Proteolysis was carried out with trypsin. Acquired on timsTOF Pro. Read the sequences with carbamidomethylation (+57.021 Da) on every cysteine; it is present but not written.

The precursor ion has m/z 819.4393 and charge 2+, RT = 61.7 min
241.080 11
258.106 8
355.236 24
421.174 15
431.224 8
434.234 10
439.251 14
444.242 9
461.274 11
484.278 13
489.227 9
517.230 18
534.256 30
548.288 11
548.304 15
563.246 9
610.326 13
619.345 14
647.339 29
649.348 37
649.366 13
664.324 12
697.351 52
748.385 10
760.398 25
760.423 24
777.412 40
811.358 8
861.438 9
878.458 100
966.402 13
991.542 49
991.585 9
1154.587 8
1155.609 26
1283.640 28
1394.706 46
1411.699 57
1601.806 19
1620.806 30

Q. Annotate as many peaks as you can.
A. int. QE = 258.106, b3 = 355.236, int. QEY = 421.174, y8-NH3++ = 431.224, y4-NH3 = 444.242, y4 = 461.274, b4 = 484.278, int. LQEY = 534.256, y5 = 548.304, a5 = 619.345, b5 = 647.339, y6 = 649.348, y12-H2O++ = 697.351, y7-NH3 = 760.398, b6 = 760.423, y7 = 777.412, y8-NH3 = 861.438, y8 = 878.458, y9 = 991.542, y10 = 1154.587, y11 = 1283.640, y12-NH3 = 1394.706, y12 = 1411.699

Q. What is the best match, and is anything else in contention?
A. ILQEYITQTSNTVK (near certain)

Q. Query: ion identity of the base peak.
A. m/z 878.458, ion y8, the last 8 residues (TQTSNTVK), charge 1+.

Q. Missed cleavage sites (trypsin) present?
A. None.

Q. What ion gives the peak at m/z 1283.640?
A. The peak at m/z 1283.640 is the ion y11, which here means the last 11 residues (EYITQTSNTVK), charge 1+.